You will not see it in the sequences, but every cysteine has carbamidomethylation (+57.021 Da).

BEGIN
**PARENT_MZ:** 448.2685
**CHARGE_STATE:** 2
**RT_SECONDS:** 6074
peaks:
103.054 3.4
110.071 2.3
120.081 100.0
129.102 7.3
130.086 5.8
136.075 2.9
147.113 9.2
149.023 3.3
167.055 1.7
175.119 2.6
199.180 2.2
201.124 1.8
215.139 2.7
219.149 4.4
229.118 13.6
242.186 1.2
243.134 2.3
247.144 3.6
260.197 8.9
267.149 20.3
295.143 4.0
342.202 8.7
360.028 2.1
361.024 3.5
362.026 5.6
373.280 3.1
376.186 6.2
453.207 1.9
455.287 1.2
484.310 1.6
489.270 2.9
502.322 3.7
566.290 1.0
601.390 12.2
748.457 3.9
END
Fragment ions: F immonium 120.081, y1-H2O 129.102, y1-NH3 130.086, y1 147.113, int VE-CO 201.124, int EI-CO 215.139, int FV-CO 219.149, int VE 229.118, y2-H2O 242.186, int EI 243.134, int FV 247.144, y2 260.197, a2 267.149, b2 295.143, int VEI 342.202, y3 373.280, int FVE 376.186, int VEII 455.287, y4-H2O 484.310, int FVEI 489.270, y4 502.322, y5 601.390, y6 748.457
Shortlist:
* FFVEIIK (prob. 99%)
Modifications: none
Bond coverage: 6 of 6
Stretches of unproven order: none

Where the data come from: The peptides result from digestion with trypsin. For these measurements the instrument was Q Exactive and fragmentation was done by HCD.